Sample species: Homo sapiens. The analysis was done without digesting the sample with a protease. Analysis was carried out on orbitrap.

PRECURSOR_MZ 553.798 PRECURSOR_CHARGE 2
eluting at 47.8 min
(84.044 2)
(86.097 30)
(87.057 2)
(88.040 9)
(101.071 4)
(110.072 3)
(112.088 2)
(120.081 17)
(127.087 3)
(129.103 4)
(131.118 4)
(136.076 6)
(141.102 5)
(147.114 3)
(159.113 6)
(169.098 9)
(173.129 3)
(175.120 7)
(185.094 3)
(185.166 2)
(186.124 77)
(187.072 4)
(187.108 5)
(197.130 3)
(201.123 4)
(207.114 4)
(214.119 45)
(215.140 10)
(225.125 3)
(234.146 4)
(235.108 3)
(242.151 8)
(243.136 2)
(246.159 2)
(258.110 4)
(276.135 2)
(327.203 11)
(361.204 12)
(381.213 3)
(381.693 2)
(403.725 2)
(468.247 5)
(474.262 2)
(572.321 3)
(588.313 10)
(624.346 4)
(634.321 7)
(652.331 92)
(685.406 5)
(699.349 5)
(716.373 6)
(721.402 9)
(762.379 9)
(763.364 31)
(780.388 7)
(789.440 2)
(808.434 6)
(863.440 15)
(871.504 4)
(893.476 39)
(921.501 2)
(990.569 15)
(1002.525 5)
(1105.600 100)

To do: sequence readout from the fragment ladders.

Given a precursor m/z of 553.798 and a charge of 2+, the neutral mass equals 1105.581 Da.

Reading the y ions from the C-terminus, with water plus a proton (19.018) as the start:
y1 147.114: +128.096 = K
y2 234.146: +87.032 = S
y3 381.213: +147.067 = F
y4 468.247: +87.034 = S
y6 652.331: +184.084 = a gap that fits P + S (order open)
y7 780.388: +128.057 = Q
y8 893.476: +113.088 = L/I
Beyond the last y ion, up to the whole peptide (MH+): 213.11 = a gap that fits G + R, or N + V (order open)

b series, N-terminal end first, starting from the mass of a proton (1.007):
b2 214.119: +213.112 = a gap that fits G + R, or N + V (order open)
b3 327.203: +113.084 = L/I

So far the sequence reads [gap 213.112]LQ[gap 184.084]SFSK, with masses in place of the unread parts. Any L could be I.

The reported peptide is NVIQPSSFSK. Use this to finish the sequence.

- NV: calculated 213.111, observed 213.112
- PS: calculated 184.085, observed 184.084
The whole peptide comes to 1105.577 Da, against 1105.581 measured.

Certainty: 99%
Explained peaks: 84.04: imm Q-NH3, 86.10: imm L/I, 87.06: a1, 101.07: imm Q, 120.08: imm F, 129.10: y1-H2O, 147.11: y1, 185.09: PS internal, 186.12: a2, 207.11: SF-CO internal, 214.12: b2, 234.15: y2, 235.11: SF internal, 242.15: IQ internal, 327.20: b3, 381.21: y3, 381.69: y7-H2O²⁺, 468.25: y4, 634.32: y6-H2O, 652.33: y6, 762.38: y7-H2O, 763.36: y7-NH3, 780.39: y7, 893.48: y8